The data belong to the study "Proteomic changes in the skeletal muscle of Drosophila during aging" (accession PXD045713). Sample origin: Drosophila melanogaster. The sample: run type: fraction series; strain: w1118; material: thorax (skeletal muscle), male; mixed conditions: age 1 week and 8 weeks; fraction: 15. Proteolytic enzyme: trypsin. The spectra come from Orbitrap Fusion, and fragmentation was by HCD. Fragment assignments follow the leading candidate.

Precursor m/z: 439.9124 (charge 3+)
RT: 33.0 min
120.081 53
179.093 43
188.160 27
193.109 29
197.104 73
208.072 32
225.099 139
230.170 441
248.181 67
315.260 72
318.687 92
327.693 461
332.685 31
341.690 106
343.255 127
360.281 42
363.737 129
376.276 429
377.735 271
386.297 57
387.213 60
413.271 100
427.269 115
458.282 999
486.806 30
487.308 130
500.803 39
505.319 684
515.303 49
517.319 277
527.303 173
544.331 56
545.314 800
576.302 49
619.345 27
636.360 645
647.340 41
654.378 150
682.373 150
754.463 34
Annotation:
| m/z | ion |
|---|---|
| 376.28 | y1 +K[TMT6plex] |
| 505.32 | y2 +E |
| 636.36 | y3 +M |
| 318.69 | y3²⁺ |
| 387.21 | y4²⁺ +H |
| 343.26 | b1 +[TMT6plex]-L |
| 458.28 | b2 +D |
| 545.31 | b3 +S |
| 682.37 | b4 +H |
| 341.69 | b4²⁺ |
| 487.31 | y2-H2O |
| 527.30 | b3-H2O |
| 332.69 | b4-H2O²⁺ |
| 315.26 | a1 |
| 517.32 | a3 |
| 654.38 | a4 |
| 197.10 | int. SH-CO |
| 225.10 | int. SH |
| 230.17 | intact tag |
Top hit: [TMT6plex]-LDSHMEK[TMT6plex]
Probability correct: 0.99
PTMs: a TMT 6/10/11-plex tag on the N-terminus and a TMT 6/10/11-plex tag on K7 | Calculated monoisotopic mass: 1316.7164 Da | Bond coverage: 6 of 6 | Measured neutral mass: 1316.715 Da